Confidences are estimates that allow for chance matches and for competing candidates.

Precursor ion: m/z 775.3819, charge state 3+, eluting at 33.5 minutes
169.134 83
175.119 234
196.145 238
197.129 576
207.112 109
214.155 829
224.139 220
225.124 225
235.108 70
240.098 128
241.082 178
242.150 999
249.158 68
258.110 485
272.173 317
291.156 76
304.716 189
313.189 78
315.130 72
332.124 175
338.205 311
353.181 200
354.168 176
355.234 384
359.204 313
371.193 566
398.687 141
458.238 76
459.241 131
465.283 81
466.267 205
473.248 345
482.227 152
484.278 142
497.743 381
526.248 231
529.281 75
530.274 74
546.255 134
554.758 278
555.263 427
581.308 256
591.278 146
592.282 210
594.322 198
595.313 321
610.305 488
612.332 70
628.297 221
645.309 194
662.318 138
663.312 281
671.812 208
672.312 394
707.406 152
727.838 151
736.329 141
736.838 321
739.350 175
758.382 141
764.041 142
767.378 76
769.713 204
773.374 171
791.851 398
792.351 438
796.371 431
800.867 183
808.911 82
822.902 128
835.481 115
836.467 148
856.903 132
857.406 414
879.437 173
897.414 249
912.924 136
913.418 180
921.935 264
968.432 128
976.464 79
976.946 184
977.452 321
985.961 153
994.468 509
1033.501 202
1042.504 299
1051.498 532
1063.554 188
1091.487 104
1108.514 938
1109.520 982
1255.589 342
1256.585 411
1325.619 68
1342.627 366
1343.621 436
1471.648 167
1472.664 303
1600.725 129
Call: QLLQELQESFGGPTGEHNSPR
Chance of being right: 0.99
Mods: none
Formula: C99H154N30O35
Mass error: +2.0 ppm
Neutral mass: 2323.124 Da
Ion assignments:
* 175.119 = y1
* 207.112 = int(SF-CO)
* 214.155 = a2
* 224.139 = b2-H2O
* 225.124 = b2-NH3
* 235.108 = int(SF)
* 240.098 = int(QE-H2O)
* 242.150 = b2
* 258.110 = int(QE)
* 272.173 = y2
* 338.205 = b3-NH3
* 353.181 = int(LQE-H2O)
* 355.234 = b3
* 359.204 = y3
* 371.193 = int(LQE)
* 398.687 = y7²⁺
* 465.283 = b4-H2O
* 466.267 = b4-NH3
* 473.248 = y4
* 484.278 = int(LLQE)
* 497.743 = y9²⁺
* 526.248 = y10²⁺
* 546.255 = y11-NH3²⁺
* 554.758 = y11²⁺
* 594.322 = b5-H2O
* 595.313 = b5-NH3
* 610.305 = y5
* 612.332 = b5
* 628.297 = y12²⁺
* 671.812 = y13²⁺
* 707.406 = b6-H2O
* 736.329 = y14²⁺
* 739.350 = y6
* 769.713 = precursor-NH3³⁺
* 791.851 = y15-NH3²⁺
* 792.351 = y15-NH3²⁺+i
* 796.371 = y7
* 835.481 = b7-H2O
* 836.467 = b7-NH3
* 856.903 = y16²⁺
* 897.414 = y8
* 912.924 = y17-NH3²⁺
* 913.418 = y17-NH3²⁺+i
* 976.464 = y9-H2O
* 976.946 = y18-NH3²⁺
* 977.452 = y9-NH3
* 994.468 = y9
* 1051.498 = y10
* 1091.487 = y11-NH3
* 1108.514 = y11
* 1109.520 = y11+i
* 1255.589 = y12
* 1256.585 = y12+i
* 1342.627 = y13
* 1343.621 = y13+i
* 1471.648 = y14

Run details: The digest was prepared with trypsin. Note that the data were acquired on Q Exactive with HCD fragmentation.